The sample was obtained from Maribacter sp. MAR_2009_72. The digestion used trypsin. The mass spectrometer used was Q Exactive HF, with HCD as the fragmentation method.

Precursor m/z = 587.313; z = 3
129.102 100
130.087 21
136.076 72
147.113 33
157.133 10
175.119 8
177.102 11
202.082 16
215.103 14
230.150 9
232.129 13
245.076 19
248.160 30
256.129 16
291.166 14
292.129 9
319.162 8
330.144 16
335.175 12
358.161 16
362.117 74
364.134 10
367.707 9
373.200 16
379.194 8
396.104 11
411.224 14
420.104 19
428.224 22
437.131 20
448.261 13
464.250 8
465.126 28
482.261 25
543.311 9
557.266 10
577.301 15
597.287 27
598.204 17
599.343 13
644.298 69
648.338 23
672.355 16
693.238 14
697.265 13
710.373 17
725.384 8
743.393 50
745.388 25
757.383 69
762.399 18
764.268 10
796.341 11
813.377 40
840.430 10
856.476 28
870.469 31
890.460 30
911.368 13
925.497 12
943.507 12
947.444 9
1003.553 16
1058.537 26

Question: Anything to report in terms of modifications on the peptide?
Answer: Nope.

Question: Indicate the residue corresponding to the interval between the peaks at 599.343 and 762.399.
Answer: The gap amounts to 163.056; the matching residue is tyrosine (Y) at residue mass 163.063.

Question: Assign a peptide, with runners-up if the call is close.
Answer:
1. LKDELYQIISEHSGK - 99%

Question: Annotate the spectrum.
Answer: y1-H2O (129.10), Imm-Y (136.08), y6 (644.30), y7 (757.38), y1 (147.11), y8 (870.47), b7 (890.46), y4 (428.22), y1-NH3 (130.09), b6 (762.40), int(DEL) (358.16), b8 (1003.55), y3 (291.17), b5 (599.34), y5 (557.27), y7(2+) (379.19)

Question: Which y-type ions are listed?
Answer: y1, y3, y4, y5, y6, y7 and y8.